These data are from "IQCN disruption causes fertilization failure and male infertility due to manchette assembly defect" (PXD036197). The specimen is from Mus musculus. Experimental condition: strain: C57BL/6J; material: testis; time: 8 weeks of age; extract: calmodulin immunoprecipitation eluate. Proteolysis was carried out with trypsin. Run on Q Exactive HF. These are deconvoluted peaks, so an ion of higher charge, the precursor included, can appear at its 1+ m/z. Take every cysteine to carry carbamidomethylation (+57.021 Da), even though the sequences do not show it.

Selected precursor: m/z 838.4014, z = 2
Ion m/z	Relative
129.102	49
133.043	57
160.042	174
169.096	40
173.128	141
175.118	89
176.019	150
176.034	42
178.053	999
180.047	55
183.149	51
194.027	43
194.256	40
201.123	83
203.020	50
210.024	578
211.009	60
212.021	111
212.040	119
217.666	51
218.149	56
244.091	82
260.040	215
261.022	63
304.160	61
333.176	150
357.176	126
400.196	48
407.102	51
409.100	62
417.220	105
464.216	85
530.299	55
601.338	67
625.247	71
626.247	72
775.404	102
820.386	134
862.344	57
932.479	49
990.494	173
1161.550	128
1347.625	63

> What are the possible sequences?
{"SLQDAGNSQSSALNQR": "high"}

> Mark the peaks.
175.118 y1; 417.220 y3; 530.299 y4; 601.338 y5; 775.404 y7; 990.494 y9; 1161.550 y11; 1347.625 y13; 201.123 b2; 400.196 y3-NH3; 173.128 a2; 244.091 internal-DAG; 357.176 internal-LQD

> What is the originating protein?
Uncharacterized protein CXorf49 homolog (Q9D454), residues 431 to 446.

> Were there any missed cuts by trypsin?
No.

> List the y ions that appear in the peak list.
y1, y3, y4, y5, y7, y9, y11 and y13.

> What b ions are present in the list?
b2.